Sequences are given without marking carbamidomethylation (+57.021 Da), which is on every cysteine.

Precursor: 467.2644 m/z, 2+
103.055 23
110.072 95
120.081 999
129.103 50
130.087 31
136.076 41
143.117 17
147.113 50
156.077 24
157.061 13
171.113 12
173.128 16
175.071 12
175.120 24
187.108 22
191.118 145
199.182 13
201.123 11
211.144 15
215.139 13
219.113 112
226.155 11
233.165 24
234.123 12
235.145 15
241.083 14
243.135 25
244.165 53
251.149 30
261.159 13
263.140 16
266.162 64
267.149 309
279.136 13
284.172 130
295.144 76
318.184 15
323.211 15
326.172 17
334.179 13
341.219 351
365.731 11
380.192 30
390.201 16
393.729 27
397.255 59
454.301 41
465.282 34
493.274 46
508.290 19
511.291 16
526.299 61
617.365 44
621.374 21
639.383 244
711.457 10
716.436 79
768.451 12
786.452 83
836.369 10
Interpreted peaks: 147.113: y1 +K, 284.172: y2 +H, 397.255: y3 +I, 526.299: y4 +E, 639.383: y5 +L, 786.452: y6 +F, 393.729: y6^2, 295.144: b2 +FF, 129.103: y1-18, 130.087: y1-17, 266.162: y2-18, 508.290: y4-18, 621.374: y5-18, 267.149: a2, 215.139: internal LE-28, 233.165: internal FL-28, 243.135: internal LE, 251.149: internal IH, 261.159: internal FL, 380.192: internal EIH, 390.201: internal FLE, 493.274: internal LEIH, 110.072: immonium H, 120.081: immonium F
Rank 1: FFLEIHK, 0.99
Modified residues: none; Theoretical neutral mass: 932.5120 Da; Bond coverage: 6 of 6; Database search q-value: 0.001; Protein's organism: Homo sapiens; Observed mass: 932.514 Da; Termini: one end was not made by the enzyme; Order taken from the database: none

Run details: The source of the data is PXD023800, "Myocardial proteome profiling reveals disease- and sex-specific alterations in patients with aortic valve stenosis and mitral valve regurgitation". This one is from Homo sapiens. Digestion protease: trypsin. The method of fragmentation was HCD.